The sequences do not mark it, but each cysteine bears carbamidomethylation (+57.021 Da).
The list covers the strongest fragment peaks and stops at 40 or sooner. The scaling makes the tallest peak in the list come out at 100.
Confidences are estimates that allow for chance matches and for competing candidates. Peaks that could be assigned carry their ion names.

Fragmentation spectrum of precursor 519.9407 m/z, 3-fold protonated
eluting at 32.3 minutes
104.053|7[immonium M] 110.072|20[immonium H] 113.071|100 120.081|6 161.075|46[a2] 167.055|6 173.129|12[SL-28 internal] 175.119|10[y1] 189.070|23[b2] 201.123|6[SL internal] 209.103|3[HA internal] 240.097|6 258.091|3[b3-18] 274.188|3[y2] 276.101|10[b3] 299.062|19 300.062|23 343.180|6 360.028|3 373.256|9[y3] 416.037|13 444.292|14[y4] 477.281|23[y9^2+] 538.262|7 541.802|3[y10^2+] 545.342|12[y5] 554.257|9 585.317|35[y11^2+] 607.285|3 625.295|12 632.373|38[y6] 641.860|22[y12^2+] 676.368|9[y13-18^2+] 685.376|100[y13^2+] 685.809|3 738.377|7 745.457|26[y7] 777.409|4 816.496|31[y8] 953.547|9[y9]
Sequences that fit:
1. GMSLSEHALSTAVVR, probability 0.99
Calculated monoisotopic mass: 1556.7981 Da
Matched intensity: 67%
Precursor neutral mass: 1556.800 Da

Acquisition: The biological source of the sample is Homo sapiens. Deep site-specific mapping of SUMO2/3 acceptor lysines in human U2OS cells using a lysine-deficient (K0) SUMO enrichment strategy, with analysis of co-modification by phosphorylation and other PTMs. Replicate preparations in several series were analysed both unfractionated and as peptide fractions. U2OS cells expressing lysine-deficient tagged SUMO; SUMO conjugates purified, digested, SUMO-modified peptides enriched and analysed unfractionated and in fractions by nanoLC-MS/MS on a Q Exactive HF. Experimental condition: strain: U2OS; material: cells; method: Q Exactive HF; fraction: F5. Proteolytic enzyme: trypsin. Dissociation method: HCD.